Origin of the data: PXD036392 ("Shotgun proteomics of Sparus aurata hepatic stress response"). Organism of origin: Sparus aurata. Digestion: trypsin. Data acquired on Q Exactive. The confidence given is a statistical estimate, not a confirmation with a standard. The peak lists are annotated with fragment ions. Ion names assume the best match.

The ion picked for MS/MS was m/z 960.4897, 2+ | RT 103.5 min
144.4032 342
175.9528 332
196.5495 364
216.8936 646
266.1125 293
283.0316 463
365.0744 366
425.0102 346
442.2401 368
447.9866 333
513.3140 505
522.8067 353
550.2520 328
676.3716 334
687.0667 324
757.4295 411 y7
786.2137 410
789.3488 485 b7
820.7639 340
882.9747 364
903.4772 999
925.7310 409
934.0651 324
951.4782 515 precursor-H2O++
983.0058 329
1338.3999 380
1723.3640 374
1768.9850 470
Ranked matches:
1) DRGSPFEFNIGQGQVIR (60%)
Observed mass: 1918.965 Da